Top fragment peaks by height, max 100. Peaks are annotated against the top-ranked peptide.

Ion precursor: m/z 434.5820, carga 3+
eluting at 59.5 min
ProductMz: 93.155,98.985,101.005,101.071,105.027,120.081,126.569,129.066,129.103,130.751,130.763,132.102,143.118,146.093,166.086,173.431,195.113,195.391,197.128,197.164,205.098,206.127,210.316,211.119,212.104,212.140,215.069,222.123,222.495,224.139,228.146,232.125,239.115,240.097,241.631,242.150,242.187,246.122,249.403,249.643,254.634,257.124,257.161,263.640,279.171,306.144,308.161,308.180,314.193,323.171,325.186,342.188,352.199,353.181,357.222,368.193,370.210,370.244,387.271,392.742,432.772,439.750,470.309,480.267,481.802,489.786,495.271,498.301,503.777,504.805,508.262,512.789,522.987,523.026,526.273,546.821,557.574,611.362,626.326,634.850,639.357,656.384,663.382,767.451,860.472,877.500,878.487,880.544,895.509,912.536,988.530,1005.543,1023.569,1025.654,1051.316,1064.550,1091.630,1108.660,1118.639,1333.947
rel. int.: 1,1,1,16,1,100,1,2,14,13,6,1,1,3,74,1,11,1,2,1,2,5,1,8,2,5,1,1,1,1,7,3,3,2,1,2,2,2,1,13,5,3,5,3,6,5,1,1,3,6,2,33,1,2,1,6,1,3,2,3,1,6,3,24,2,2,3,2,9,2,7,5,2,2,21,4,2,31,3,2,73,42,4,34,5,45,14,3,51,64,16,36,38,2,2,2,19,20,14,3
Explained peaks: y1 (166.09), y2 (279.17), y5 (663.38), b2 (228.15), b3 (342.19), b5 (526.27), b5++ (263.64), b6 (639.36), b7 (767.45), b8 (895.51), b9 (1023.57), b2-NH3 (211.12), b5-H2O (508.26), b5-H2O++ (254.63), b8-H2O (877.50), b8-NH3 (878.49), b8-NH3++ (439.75), b9-NH3++ (503.78), b10-H2O (1118.64), a3 (314.19), a6 (611.36), int. NP (212.10), int. QL (242.15), int. LK (242.19), int. QQ (257.12), int. KQ (257.16), int. QQL (370.21), int. LKQ (370.24), int. LKQQ (498.30), immonium Q (101.07), immonium F (120.08)
Candidate sequences:
1. ARNPSLKQQLF | 99%
PTMs: none | Elemental formula: C58H96N18O16 | Monoisotopic mass: 1300.7252 Da | Precursor mass error: -0.8 ppm | Matched intensity: 60% | Bond coverage: 8 of 10 | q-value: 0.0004 | Order not shown by the fragments: A1-R2, P4-S5

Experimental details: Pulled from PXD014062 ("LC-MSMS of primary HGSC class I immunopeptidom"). Sample from Homo sapiens. The sample: material: ovarian tumor tissue; clinical group: high-grade serous ovarian carcinoma; extract: MHC class I immunoprecipitated peptides (W6/32). Proteolytic digestion was not part of the sample preparation. The mass spectrometer used for acquisition was Q Exactive HF.